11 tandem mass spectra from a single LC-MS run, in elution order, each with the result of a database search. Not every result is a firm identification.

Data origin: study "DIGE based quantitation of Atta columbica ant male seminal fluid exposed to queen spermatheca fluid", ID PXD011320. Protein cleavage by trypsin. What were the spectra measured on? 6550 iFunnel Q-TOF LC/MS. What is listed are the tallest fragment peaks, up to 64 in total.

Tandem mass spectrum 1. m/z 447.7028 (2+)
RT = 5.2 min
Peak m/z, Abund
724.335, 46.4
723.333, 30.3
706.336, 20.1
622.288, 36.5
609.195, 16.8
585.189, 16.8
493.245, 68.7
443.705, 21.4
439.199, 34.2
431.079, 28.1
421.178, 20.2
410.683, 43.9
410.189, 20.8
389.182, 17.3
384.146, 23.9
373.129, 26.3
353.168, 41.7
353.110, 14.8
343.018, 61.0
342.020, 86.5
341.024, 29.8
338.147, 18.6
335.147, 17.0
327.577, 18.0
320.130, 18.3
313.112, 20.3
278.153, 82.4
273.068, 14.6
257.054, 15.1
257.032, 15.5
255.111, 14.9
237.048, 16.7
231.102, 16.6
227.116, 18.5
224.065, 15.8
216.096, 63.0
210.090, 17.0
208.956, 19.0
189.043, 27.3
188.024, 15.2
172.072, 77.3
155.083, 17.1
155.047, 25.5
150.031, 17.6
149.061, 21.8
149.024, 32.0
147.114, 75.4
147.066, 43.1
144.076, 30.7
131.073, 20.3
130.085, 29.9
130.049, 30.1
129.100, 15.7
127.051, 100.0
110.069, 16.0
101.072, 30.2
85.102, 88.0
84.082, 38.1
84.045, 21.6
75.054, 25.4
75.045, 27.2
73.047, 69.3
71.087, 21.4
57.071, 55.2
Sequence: GNTESQMK [0.98]
Mods: none
Formula: C34H59N11O15S
Calculated mass: 893.3913 Da
Cleavages seen: 5 of 7
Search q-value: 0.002
Ions assigned: Imm-E-H2O = 84.045; Imm-K-NH3 = 84.082; Imm-Q = 101.072; y1-NH3+ = 130.085; a2+ = 144.076; y1+ = 147.114; b2-NH3+ = 155.047; b2+ = 172.072; b3-H2O+ = 255.111; y2+ = 278.153; y6-H2O++ = 353.168; b4-H2O+ = 384.146; y3-NH3+ = 389.182; y7-H2O++ = 410.189; y7-NH3++ = 410.683; y4+ = 493.245; y5+ = 622.288; y6+ = 723.333

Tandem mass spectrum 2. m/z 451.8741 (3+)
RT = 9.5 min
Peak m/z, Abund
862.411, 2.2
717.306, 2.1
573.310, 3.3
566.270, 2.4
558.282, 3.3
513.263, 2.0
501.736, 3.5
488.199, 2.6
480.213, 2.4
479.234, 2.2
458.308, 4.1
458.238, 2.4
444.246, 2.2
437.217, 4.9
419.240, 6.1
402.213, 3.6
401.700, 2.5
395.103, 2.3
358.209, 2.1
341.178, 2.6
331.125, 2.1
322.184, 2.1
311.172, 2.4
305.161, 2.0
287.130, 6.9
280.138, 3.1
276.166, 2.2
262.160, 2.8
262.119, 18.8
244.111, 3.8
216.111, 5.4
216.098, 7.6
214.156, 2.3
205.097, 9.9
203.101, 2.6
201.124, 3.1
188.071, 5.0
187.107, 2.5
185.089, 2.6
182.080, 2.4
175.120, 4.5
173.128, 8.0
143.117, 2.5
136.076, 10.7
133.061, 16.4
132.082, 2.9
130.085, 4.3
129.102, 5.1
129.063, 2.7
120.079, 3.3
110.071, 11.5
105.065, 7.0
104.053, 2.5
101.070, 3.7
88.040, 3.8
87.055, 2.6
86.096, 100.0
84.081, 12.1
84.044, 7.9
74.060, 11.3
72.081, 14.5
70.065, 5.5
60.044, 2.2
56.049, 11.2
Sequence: KDEDTQAM(ox)PFR [0.85]
Mods: oxidation on M8
Formula: C56H88N16O21S
Calculated mass: 1352.6031 Da
Cleavages seen: 6 of 10
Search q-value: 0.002
Ions assigned: Imm-P = 70.065; Imm-T = 74.060; Imm-E-H2O = 84.044; Imm-K-NH3 = 84.081; Imm-D = 88.040; Imm-Q = 101.070; Imm-M = 104.053; Imm-F = 120.079; y1+ = 175.120; y2-NH3+ = 305.161; y2+ = 322.184; y3-NH3+ = 402.213; y3+ = 419.240; b4+ = 488.199; y4+ = 566.270; y5-CH4SO+ = 573.310; b6+ = 717.306

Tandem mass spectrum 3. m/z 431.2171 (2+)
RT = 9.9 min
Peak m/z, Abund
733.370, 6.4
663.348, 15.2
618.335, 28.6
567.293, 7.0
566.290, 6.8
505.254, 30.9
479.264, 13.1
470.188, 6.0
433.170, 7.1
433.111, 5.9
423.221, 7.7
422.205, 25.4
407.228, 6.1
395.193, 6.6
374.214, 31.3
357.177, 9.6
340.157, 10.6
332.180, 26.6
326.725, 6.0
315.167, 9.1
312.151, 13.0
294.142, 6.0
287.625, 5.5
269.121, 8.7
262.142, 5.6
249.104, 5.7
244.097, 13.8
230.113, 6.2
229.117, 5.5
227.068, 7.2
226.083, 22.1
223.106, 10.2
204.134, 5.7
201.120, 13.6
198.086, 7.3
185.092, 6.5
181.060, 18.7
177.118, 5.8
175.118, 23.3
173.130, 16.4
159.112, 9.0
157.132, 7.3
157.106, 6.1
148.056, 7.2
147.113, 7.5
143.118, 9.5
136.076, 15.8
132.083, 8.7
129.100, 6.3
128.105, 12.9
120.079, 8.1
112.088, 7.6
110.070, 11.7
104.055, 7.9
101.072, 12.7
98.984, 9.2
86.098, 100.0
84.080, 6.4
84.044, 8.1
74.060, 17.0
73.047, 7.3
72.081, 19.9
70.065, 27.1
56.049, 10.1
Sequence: QDLMAQR [0.98]
Mods: none
Formula: C34H60N12O12S
Calculated mass: 860.4174 Da
Cleavages seen: 5 of 6
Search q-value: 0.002
Ions assigned: Imm-Q-NH3 = 84.044; Imm-L/I = 86.098; a1+ = 101.072; Imm-M = 104.055; Imm-R-NH3 = 112.088; y1-H2O+ = 157.106; y1+ = 175.118; b2-H2O+ = 226.083; b2-NH3+ = 227.068; internal DL = 229.117; b2+ = 244.097; b3-NH3+ = 340.157; b3+ = 357.177; y3+ = 374.214; prec-H2O++ = 422.205; y4+ = 505.254; y5+ = 618.335; y6+ = 733.370

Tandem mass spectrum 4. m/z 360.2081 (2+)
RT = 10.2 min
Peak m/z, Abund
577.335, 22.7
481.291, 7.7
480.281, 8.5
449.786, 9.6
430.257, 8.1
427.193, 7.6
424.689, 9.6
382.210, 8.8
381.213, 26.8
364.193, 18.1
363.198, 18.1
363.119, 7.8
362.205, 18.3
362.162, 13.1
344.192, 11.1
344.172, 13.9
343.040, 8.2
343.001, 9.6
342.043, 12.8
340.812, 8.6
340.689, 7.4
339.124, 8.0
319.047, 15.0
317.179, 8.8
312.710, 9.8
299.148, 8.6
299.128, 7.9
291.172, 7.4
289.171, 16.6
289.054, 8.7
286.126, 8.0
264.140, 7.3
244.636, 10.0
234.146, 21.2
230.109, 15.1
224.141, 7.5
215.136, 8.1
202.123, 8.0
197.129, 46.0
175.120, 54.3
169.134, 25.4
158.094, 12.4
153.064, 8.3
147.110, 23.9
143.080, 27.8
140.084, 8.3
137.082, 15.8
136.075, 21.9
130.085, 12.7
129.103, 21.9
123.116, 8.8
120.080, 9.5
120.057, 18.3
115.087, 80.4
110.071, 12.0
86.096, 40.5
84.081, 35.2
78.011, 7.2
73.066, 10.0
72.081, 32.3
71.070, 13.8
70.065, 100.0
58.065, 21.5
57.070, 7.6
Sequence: AAPVFSK [0.90]
Mods: none
Formula: C34H54N8O9
Calculated mass: 718.4014 Da
Cleavages seen: 4 of 6
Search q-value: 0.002
Ions assigned: Imm-P = 70.065; Imm-P M+1 = 71.070; Imm-V = 72.081; Imm-K-NH3 = 84.081; a2+ = 115.087; Imm-F = 120.080; y1-H2O+ = 129.103; y1-NH3+ = 130.085; b2+ = 143.080; y2+ = 234.146; y5++ = 289.171; y3+ = 381.213; y4+ = 480.281; y5+ = 577.335

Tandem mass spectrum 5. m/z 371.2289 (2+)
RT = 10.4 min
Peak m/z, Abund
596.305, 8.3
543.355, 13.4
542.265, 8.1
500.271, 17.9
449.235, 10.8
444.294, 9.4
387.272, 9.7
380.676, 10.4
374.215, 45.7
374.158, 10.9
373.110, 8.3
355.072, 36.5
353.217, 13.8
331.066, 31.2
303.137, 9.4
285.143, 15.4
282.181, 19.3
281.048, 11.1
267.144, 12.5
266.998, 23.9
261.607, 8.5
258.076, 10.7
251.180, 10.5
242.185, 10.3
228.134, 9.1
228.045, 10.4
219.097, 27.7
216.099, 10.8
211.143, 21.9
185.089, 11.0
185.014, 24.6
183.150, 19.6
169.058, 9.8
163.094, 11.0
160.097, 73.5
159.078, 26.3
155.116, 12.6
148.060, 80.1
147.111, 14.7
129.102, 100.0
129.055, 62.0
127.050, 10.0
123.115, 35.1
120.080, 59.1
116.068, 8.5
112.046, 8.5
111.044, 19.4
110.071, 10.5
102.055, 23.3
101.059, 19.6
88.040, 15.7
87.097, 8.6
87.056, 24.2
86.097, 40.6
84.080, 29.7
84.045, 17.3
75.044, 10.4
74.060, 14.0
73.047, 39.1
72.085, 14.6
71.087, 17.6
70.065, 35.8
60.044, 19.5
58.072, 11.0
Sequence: not identified

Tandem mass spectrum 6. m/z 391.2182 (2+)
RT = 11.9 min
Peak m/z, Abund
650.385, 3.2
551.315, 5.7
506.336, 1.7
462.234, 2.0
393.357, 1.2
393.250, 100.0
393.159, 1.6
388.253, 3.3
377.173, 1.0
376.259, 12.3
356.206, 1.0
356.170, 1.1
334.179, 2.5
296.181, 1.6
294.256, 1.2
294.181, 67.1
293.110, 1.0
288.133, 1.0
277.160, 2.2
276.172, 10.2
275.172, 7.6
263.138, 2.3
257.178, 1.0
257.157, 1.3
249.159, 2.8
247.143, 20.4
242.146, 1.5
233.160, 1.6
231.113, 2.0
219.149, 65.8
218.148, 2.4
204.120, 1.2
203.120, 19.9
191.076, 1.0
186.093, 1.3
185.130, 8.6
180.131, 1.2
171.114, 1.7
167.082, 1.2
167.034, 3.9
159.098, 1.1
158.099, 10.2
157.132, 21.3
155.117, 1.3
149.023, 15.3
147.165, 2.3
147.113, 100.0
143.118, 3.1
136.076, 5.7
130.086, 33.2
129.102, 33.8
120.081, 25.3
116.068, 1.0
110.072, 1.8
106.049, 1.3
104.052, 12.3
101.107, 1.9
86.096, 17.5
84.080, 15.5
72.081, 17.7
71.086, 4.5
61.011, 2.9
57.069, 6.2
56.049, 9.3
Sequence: MVYLGAK [0.99]
Mods: none
Formula: C36H60N8O9S
Calculated mass: 780.4204 Da
Cleavages seen: 6 of 6
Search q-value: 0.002
Ions assigned: Imm-V = 72.081; Imm-K-NH3 = 84.080; Imm-L/I = 86.096; Imm-K = 101.107; Imm-M = 104.052; y1-H2O+ = 129.102; y1-NH3+ = 130.086; Imm-Y = 136.076; y1+ = 147.113; a2+ = 203.120; y2+ = 218.148; b2+ = 231.113; y3-H2O+ = 257.157; y3+ = 275.172; y4+ = 388.253; y5+ = 551.315; y6+ = 650.385

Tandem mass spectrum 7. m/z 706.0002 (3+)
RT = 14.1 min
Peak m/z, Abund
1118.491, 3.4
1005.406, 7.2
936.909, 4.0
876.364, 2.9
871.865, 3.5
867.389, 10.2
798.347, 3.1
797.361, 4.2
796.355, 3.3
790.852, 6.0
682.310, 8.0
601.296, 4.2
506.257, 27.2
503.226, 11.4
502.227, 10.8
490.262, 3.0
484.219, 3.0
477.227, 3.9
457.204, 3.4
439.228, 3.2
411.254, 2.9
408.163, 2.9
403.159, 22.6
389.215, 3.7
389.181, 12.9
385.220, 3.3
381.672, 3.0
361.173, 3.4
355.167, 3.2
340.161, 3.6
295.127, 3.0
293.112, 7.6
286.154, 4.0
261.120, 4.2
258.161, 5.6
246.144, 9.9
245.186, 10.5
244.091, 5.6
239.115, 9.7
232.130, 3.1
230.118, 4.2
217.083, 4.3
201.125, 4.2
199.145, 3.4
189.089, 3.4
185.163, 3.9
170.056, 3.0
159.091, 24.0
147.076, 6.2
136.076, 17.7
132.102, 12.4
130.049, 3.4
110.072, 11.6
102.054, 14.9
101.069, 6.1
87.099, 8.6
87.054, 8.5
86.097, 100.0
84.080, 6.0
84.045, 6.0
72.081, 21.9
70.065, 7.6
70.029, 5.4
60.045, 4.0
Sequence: HTTVNENAPDQKDEYELL [0.85]
Mods: none
Formula: C90H138N24O35
Calculated mass: 2114.9756 Da
Cleavages seen: 8 of 17
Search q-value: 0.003
Ions assigned: Imm-P = 70.065; Imm-V = 72.081; Imm-E-H2O = 84.045; Imm-K-NH3 = 84.080; Imm-L/I = 86.097; Imm-N = 87.054; Imm-L/I M+1 = 87.099; Imm-Q = 101.069; Imm-E = 102.054; Imm-H = 110.072; y1+ = 132.102; Imm-Y = 136.076; internal TV = 201.125; b2+ = 239.115; internal NE = 244.091; y2+ = 245.186; internal EY = 293.112; b3+ = 340.161; b4+ = 439.228; internal VNEN = 457.204; b6+ = 682.310; b7+ = 796.355; b8+ = 867.389

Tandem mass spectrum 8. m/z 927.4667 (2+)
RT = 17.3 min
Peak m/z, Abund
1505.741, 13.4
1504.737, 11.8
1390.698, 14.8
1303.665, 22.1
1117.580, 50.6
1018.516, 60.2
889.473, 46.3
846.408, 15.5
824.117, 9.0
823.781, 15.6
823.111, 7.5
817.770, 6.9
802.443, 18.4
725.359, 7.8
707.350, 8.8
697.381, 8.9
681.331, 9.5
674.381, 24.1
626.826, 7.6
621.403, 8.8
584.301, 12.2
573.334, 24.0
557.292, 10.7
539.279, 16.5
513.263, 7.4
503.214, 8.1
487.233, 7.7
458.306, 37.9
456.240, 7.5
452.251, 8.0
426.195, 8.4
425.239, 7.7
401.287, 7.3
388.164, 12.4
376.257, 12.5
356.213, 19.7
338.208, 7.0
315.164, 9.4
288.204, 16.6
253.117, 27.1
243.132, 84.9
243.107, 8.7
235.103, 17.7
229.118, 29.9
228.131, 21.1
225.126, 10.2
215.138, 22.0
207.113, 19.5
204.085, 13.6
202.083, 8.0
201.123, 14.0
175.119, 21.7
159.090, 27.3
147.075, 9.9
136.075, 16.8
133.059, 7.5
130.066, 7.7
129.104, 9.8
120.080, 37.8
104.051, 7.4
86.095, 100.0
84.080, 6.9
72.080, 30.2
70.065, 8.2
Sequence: DILNQITKPNDVYSFS [0.80]
Ions assigned: Imm-P = 70.065; Imm-V = 72.080; Imm-K-NH3 = 84.080; Imm-L/I = 86.095; Imm-F = 120.080; Imm-Y = 136.075; a2+ = 201.123; b2+ = 229.118; y2-H2O+ = 235.103; y2+ = 253.117; internal PNDV = 426.195; b4+ = 456.240; y4+ = 503.214; b5+ = 584.301; b11++ = 626.826; b6+ = 697.381

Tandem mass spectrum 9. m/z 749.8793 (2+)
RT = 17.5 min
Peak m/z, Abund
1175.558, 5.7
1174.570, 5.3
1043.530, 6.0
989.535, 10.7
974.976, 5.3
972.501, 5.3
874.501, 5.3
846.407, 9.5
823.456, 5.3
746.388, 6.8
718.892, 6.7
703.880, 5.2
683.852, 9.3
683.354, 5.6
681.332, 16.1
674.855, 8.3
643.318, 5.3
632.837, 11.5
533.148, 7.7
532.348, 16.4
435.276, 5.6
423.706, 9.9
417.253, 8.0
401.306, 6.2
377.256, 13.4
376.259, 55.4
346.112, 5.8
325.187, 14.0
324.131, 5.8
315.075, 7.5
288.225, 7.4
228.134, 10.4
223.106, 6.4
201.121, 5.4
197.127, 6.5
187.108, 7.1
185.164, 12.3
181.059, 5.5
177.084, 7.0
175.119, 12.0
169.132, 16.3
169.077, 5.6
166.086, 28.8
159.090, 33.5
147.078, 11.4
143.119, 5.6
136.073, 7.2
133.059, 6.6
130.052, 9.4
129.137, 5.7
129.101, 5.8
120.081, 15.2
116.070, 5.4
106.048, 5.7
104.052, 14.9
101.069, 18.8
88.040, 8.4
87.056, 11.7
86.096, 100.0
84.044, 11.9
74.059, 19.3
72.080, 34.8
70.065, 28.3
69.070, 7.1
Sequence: PVQMM(ox)YQIGLFR [0.45]
Ions assigned: Imm-P = 70.065; Imm-V = 72.080; Imm-Q-NH3 = 84.044; Imm-L/I = 86.096; Imm-Q = 101.069; Imm-M = 104.052; Imm-F = 120.081; Imm-Y = 136.073; a2+ = 169.132; y1+ = 175.119; b2+ = 197.127; b3+ = 325.187; y3+ = 435.276; y8+ = 1043.530; y9+ = 1174.570

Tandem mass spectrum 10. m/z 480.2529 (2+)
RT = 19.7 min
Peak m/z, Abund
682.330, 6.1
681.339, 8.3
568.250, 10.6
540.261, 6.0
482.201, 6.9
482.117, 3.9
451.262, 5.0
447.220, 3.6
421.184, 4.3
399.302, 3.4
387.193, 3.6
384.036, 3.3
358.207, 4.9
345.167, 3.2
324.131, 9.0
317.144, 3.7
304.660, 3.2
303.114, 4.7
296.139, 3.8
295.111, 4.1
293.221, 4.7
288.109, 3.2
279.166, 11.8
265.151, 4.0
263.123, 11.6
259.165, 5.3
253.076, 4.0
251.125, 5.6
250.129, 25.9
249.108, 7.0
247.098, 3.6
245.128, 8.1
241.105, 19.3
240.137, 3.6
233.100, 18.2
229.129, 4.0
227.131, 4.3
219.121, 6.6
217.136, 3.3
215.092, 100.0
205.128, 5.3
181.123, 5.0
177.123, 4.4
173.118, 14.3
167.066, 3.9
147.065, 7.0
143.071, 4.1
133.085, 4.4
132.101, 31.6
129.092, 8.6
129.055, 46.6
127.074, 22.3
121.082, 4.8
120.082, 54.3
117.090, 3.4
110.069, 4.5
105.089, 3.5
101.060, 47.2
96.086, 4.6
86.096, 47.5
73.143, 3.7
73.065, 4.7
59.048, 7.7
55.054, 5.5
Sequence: ADHPFLFL [0.45]
Ions assigned: Imm-L/I = 86.096; Imm-H = 110.069; Imm-F = 120.082; y1+ = 132.101; y2+ = 279.166; a3+ = 296.139; b3+ = 324.131; b4+ = 421.184; a5+ = 540.261; b5+ = 568.250; b6+ = 681.339

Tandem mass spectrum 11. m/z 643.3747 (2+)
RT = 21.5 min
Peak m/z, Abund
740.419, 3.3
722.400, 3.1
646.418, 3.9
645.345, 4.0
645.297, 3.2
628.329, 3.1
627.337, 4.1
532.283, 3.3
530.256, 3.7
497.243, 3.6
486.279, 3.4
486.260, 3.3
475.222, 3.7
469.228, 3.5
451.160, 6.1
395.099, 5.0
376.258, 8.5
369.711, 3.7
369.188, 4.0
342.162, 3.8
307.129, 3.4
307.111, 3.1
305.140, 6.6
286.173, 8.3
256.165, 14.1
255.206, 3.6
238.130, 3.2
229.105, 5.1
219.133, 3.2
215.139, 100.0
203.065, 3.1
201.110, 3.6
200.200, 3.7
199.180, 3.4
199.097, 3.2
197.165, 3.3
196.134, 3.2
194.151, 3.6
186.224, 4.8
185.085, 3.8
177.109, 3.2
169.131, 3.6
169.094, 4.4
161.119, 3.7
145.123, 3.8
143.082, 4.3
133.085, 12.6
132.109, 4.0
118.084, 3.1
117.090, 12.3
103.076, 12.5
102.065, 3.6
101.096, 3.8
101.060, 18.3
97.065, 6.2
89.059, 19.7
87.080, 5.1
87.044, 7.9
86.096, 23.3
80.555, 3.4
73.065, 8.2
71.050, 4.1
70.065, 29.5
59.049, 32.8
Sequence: AALLEELFLAPV [0.99]
Mods: none
Formula: C62H100N12O17
Calculated mass: 1284.7329 Da
Cleavages seen: 7 of 11
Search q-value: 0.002
Ions assigned: Imm-P = 70.065; Imm-L/I = 86.096; y1+ = 118.084; b2+ = 143.082; y2+ = 215.139; b3+ = 256.165; y3+ = 286.173; b6+ = 627.337; b7-H2O+ = 722.400; b7+ = 740.419